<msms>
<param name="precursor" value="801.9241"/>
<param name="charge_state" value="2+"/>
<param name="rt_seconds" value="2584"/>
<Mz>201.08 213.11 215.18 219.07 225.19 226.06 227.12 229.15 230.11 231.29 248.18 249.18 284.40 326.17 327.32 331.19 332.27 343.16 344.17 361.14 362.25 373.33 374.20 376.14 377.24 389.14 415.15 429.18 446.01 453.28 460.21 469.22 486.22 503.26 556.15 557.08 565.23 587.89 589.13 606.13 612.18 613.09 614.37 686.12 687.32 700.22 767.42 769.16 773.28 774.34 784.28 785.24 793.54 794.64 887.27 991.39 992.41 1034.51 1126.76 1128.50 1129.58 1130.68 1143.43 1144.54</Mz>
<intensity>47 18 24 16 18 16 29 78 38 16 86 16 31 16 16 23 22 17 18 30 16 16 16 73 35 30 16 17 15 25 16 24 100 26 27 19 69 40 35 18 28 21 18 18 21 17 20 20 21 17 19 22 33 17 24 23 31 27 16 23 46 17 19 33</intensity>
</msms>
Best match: DLFVHSIDSEVITK
Certainty: 0.99
Lower-ranked matches: none
PTMs: none
Elemental formula: C72H115N17O24
Matched intensity: 31%
Bonds covered: 7 of 13
Protein match: Septum site-determining protein MinC (minC, Q01463)
Measured neutral mass: 1601.834 Da
Assigned peaks: a2 at 201.08 | b2 at 229.15 | y2 at 248.18 | y3-H2O at 343.16 | y3-NH3 at 344.17 | y3 at 361.14 | b3 at 376.14 | y4 at 460.21 | y10^2 at 565.23 | b5 at 612.18 | y11^2 at 614.37 | y9 at 991.39 | y10 at 1128.50 | b10 at 1143.43

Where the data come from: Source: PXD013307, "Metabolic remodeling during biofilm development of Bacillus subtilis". The specimen is from Bacillus subtilis subsp. subtilis NCIB 3610 = ATCC 6051 = DSM 10. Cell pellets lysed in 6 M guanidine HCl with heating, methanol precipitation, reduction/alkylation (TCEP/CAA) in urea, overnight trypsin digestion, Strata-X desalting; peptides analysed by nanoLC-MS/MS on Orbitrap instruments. Sample details: strain: NCIB 3610; material: pellicle biofilm cells; time: 28 h. The digest was prepared with trypsin. Fragmentation = HCD. Fragments were measured at unit resolution, so match them within 0.5 m/z.